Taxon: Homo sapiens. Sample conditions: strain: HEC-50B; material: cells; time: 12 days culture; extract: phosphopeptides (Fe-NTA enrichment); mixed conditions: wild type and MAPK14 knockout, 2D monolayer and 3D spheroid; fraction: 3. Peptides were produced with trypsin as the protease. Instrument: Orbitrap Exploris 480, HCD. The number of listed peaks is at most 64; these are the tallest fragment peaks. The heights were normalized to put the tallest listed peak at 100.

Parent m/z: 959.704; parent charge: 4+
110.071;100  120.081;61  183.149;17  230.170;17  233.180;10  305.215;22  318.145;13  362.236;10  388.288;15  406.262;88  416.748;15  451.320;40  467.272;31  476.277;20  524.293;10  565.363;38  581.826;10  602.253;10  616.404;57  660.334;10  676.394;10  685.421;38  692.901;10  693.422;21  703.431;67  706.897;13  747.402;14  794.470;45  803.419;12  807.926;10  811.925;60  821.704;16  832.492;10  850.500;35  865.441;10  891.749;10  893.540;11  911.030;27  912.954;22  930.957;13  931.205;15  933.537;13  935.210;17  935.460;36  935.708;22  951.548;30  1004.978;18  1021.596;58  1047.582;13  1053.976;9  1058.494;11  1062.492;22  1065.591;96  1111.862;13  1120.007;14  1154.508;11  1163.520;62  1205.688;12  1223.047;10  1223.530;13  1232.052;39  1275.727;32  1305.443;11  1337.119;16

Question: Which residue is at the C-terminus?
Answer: Residue: lysine (K).

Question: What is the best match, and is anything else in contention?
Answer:
1. [+304.2071]-TPLSFTNPLHSDDS[+79.9663]DSDERNSDGAVTQNK[+304.2071] - 90%
2. [+304.2071]-TPLSFTNPLHSDDSDS[+79.9663]DERNSDGAVTQNK[+304.2071] - 5%
The peaks do not settle the modification site.

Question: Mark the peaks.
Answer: imm(H) 110.071; imm(F) 120.081; tag ion 305.215; b1+ 406.262; y1+ 451.320; y2+ 565.363; b3+ 616.404; internal-PLSFTN 660.334; y3-NH3+ 676.394; b4-H2O+ 685.421; y3+ 693.422; b4+ 703.431; b10++ 706.897; y11++ 747.402; y4+ 794.470; y12-NH3++ 803.419; b12++ 807.926; y12++ 811.925; b5-H2O+ 832.492; b5+ 850.500; b13++ 865.441; y5+ 893.540; y14++ 912.954; b6-H2O+ 933.537; parent-H3PO4++++ 935.210; parent-H3PO4++++ M+1 935.460; parent-H3PO4++++ M+2 935.708; b6+ 951.548; y16-H3PO4++ 1004.978; y7+ 1021.596; b7-H2O+ 1047.582; y16++ 1053.976; b17-H3PO4++ 1058.494; y17-H3PO4++ 1062.492; b7+ 1065.591; y18-H3PO4++ 1120.007; y19-H3PO4++ 1163.520; y20-H3PO4++ 1232.052; b9+ 1275.727; y22-H3PO4++ 1337.119